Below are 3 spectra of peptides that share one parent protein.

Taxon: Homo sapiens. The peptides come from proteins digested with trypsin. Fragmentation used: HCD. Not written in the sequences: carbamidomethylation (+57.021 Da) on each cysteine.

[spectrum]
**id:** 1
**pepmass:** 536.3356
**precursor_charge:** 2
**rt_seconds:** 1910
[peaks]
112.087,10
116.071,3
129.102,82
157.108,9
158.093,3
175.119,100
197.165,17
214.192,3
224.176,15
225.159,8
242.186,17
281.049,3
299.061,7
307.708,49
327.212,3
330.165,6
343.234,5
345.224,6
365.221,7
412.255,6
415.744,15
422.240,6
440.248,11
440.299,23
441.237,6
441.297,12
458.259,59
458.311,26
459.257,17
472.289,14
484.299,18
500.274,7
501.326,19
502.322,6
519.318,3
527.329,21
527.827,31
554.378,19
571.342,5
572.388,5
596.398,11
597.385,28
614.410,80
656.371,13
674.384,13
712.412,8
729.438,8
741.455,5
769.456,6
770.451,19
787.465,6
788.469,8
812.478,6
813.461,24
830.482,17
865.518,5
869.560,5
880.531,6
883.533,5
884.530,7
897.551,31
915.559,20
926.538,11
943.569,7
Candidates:
#1 KLTDIGIRR (0.99)
Ions assigned:
112.09: imm R-NH3
157.11: y1-H2O
158.09: y1-NH3
175.12: y1
214.19: a2
224.18: b2-H2O
225.16: b2-NH3
242.19: b2
307.71: y5²⁺
327.21: internal-GIR
330.17: internal-LTD
343.23: b3
365.22: y6²⁺
415.74: y7²⁺
440.25: b4-H2O
440.30: internal-IGIR
441.24: b4-NH3
458.26: b4
472.29: y8²⁺
484.30: y4-NH3
501.33: y4
527.33: p-H2O²⁺
527.83: p-NH3²⁺
571.34: b5
597.39: y5-NH3
614.41: y5
712.41: y6-NH3
729.44: y6
741.46: b7
812.48: y7-H2O
813.46: y7-NH3
830.48: y7
869.56: a8
880.53: b8-NH3
897.55: b8
926.54: y8-NH3
943.57: y8

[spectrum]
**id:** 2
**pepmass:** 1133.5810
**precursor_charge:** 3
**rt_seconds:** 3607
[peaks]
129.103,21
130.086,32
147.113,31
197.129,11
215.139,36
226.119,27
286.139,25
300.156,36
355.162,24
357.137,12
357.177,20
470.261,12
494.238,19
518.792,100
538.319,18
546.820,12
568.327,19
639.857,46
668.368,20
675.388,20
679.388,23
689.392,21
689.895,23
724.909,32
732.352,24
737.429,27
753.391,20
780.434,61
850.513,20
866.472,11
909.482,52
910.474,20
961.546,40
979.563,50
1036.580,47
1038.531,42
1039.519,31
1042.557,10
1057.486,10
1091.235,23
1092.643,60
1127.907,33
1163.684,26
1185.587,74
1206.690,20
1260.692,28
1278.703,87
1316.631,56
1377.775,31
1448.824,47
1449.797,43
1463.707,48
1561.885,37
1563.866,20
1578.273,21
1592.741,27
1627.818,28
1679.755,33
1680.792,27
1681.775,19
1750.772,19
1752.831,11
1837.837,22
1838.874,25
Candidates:
#1 ELPQERLLIADVAISASEFMFEETRNYVK (0.99)
Ions assigned:
129.10: y1-H2O
130.09: y1-NH3
147.11: y1
215.14: a2
226.12: internal-PQ
286.14: internal-ADV
300.16: internal-IAD
355.16: internal-PQE
357.18: internal-ADVA
538.32: b9-NH3²⁺
546.82: b9²⁺
639.86: b11²⁺
679.39: y5
689.39: b12²⁺
689.90: b12²⁺ 13C
724.91: b13²⁺
732.35: y11²⁺
737.43: internal-PQERLL
753.39: b6
780.43: y6
866.47: b7
909.48: y7
961.55: b8-H2O
979.56: b8
1038.53: y8
1092.64: b9
1127.91: p-NH3³⁺
1163.68: b10
1185.59: y9
1260.69: b11-H2O
1278.70: b11
1316.63: y10
1377.78: b12
1448.82: b13
1463.71: y11
1561.89: b14
1592.74: y12
1679.76: y13
1837.84: y15

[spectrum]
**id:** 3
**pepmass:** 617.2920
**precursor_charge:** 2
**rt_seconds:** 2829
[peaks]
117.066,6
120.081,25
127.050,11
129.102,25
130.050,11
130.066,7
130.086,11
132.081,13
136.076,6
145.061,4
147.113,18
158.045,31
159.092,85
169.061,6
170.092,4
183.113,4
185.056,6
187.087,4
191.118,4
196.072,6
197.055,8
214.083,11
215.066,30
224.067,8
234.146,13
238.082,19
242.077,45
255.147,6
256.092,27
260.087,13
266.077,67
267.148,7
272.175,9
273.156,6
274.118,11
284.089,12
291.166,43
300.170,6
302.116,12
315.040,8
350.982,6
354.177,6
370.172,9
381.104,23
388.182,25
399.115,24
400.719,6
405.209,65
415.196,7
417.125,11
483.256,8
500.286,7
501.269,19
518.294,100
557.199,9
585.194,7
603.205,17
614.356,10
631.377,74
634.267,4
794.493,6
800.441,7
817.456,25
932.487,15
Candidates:
#1 (ac)-DGSDWILNGSK (0.99)
Ions assigned:
117.07: internal-GS-CO
127.05: internal-GS-H2O
129.10: y1-H2O
130.05: a1
130.09: y1-NH3
145.06: internal-GS
147.11: y1
158.05: b1
159.09: imm W
197.06: b2-H2O
215.07: b2
234.15: y2
242.08: internal-GSD-H2O
260.09: internal-GSD
272.18: internal-WI-CO
273.16: y3-H2O
274.12: internal-DW-CO
284.09: b3-H2O
291.17: y3
300.17: internal-WI
302.12: internal-DW
388.18: y4-NH3
399.12: b4-H2O
400.72: y7-NH3²⁺
405.21: y4
415.20: internal-DWI
417.13: b4
500.29: y5-H2O
501.27: y5-NH3
518.29: y5
585.19: b5-H2O
603.21: b5
614.36: y6-NH3
631.38: y6
817.46: y7
932.49: y8

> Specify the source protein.
Long-chain specific acyl-CoA dehydrogenase, mitochondrial (ACADL, P28330).

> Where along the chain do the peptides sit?
KLTDIGIRR (43-51), DGSDWILNGSK (191-201), ELPQERLLIADVAISASEFMFEETRNYVK (287-315).

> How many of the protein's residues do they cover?
49 of 430 residues covered (11%).